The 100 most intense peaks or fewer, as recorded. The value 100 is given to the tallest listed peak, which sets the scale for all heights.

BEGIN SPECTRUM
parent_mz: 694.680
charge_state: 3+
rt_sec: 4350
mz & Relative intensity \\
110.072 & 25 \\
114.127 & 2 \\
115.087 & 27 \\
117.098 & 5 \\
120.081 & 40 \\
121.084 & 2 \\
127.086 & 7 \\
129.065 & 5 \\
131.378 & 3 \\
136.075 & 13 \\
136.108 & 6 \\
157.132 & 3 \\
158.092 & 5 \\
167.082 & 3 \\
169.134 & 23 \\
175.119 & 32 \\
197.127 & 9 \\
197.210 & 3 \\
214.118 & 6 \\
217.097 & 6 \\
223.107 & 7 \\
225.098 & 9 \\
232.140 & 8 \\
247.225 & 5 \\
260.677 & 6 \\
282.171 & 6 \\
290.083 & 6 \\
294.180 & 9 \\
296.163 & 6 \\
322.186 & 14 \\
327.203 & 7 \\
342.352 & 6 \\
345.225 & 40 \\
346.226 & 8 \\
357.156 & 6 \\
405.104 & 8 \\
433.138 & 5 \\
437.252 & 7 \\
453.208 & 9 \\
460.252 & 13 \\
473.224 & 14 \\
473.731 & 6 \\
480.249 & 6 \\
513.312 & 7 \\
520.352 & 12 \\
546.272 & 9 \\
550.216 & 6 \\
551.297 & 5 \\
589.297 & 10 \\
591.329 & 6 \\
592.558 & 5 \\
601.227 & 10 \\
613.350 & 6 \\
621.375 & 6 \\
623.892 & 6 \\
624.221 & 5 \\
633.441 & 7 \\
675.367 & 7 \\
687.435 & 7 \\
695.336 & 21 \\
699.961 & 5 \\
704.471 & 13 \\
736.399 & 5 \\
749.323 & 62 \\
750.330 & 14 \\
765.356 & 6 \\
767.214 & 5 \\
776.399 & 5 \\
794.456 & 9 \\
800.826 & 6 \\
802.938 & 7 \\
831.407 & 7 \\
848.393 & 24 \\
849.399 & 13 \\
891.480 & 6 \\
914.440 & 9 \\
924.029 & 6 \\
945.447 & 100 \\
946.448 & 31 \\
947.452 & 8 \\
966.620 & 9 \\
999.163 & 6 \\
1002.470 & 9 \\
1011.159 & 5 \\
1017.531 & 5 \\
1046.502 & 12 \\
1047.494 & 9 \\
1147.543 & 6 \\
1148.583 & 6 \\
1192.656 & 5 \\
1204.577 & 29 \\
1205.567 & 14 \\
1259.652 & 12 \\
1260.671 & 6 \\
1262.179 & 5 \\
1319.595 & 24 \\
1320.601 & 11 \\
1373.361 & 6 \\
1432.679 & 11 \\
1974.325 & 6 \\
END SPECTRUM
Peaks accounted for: 945.447 (y8); 749.323 (y6); 345.225 (y3); 175.119 (y1); 946.448 (y8 isotope); 1204.577 (y11); 115.087 (a1); 110.072 (imm H); 1319.595 (y12); 848.393 (y7); 169.134 (int(PV-CO)); 750.330 (y6 isotope); 473.224 (y8++); 849.399 (y7 isotope); 460.252 (y4); 1046.502 (y9); 1320.601 (y12 isotope); 1432.679 (y13); 589.297 (y5); 601.227 (int(PVC(+57.02)ED)); 197.127 (int(PV)); 453.208 (int(SHLD)); 225.098 (int(SH)); 346.226 (y3 isotope); 232.140 (y2); 947.452 (y8 2nd isotope); 327.203 (b3); 437.252 (int(LVSH)); 513.312 (b5); 473.731 (y8++ isotope); 290.083 (int(C(+57.02)E)); 214.118 (b2); 1147.543 (y10); 158.092 (y1-NH3)
Candidate: (+28.03)-NALVSHLDGTTPVC(+57.02)EDIGR (90%)
Elemental formula: C87H144N26O31S
Explained intensity: 56%
Bond coverage: 16 of 18
Observed mass: 2081.018 Da
Stretches of unproven order: N1-A2, V4-S5

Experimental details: In terms of species, the sample is from Mus musculus. The sample: strain: C57BL/6; material: primary cortical neurons (embryonic, 7 days in vitro); medium: neurobasal medium with B27; extract: N-terminal peptide enrichment (TAILS); fraction: fraction 2. Protein digestion was performed with trypsin. How were the spectra acquired? On LTQ Orbitrap, using HCD.